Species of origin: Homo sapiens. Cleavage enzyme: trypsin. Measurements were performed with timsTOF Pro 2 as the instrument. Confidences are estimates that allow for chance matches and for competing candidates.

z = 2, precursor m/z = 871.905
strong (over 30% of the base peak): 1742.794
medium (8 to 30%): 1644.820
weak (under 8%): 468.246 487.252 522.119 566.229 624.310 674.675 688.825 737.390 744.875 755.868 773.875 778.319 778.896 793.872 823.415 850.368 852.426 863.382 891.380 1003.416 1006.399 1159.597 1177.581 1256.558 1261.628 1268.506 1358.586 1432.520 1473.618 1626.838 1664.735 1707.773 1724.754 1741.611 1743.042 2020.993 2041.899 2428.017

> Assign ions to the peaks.
  468.246 b5-H3PO4
  487.252 y5
  566.229 b5
  624.310 y6
  737.390 y7
  744.875 y14-H3PO4 2+
  793.872 y14 2+
  852.426 y8
  863.382 precursor-NH3 2+
  891.380 b8
  1006.399 b9
  1159.597 y11-H2O
  1177.581 y11
  1256.558 b11
  1358.586 y12
  1473.618 y13
  1742.794 precursor

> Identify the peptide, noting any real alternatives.
VGIDT[+79.9663]PDIDIHGPEGK
Confidence in the match: 98%
Other possibilities: n/a

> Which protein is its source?
Neuroblast differentiation-associated protein AHNAK (AHNAK, Q09666), residues 4560 to 4575.

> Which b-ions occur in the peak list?
b5, b8, b9 and b11.

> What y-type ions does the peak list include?
y5, y6, y7, y8, y11, y12, y13 and y14.